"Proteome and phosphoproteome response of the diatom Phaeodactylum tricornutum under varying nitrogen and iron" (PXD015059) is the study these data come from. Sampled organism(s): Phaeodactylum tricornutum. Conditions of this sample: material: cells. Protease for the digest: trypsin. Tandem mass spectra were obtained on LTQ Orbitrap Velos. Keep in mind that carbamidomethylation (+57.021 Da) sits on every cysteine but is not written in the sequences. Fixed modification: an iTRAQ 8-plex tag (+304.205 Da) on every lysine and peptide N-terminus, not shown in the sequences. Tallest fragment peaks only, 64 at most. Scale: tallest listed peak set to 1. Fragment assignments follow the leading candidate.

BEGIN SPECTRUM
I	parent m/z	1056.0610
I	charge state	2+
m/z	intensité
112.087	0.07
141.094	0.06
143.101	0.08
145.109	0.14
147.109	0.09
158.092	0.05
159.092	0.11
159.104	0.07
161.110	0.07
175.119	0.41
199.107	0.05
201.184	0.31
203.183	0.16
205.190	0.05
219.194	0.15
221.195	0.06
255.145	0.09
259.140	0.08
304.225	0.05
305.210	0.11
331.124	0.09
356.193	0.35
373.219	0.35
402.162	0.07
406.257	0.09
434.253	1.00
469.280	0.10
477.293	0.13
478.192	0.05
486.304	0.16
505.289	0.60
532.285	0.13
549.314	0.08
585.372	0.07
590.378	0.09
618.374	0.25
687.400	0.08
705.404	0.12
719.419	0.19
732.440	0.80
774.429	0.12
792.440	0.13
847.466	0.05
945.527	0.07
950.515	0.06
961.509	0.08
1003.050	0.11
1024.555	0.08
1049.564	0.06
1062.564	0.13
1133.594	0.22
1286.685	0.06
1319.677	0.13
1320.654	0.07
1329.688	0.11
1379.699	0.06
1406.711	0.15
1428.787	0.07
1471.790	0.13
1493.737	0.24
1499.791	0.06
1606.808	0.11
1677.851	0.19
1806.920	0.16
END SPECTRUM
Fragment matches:
- y(1), 175.119
- y(3), 373.219
- y(4), 486.304
- y(5), 585.372
- y(6), 732.440
- y(7), 847.466
- y(8), 961.509
- y(9), 1062.564
- y(10), 1133.594
- y(11), 1319.677
- y(12), 1406.711
- y(13), 1493.737
- y(14), 1606.808
- y(15), 1677.851
- b(1), 434.253
- b(2), 505.289
- b(3), 618.374
- b(4), 705.404
- b(5), 792.440
- b(7), 1049.564
- y(1)-NH3, 158.092
- y(2)-NH3, 259.140
- y(3)-NH3, 356.193
- y(4)-NH3, 469.280
- b(4)-H2O, 687.400
- b(5)-H2O, 774.429
- a(1), 406.257
- a(2), 477.293
- a(3), 590.378
- internal PT, 199.107
- internal TND, 331.124
- internal ATND, 402.162
- internal TNDF, 478.192
- imm(R-NH3), 112.087
- imm(W), 159.092
- tag ion, 305.210
Top candidate: EALSSWATNDFVLPTR
Match confidence: very strong
Lower-ranked matches: none in contention
Modifications: only the fixed ones | Precursor mass error: +3.4 ppm | Backbone bonds with an ion: 14 of 15 | Source protein: Uncharacterized protein (PTTT1_LOCUS50043, A0A8J9TE04) | Order not shown by the fragments: P14-T15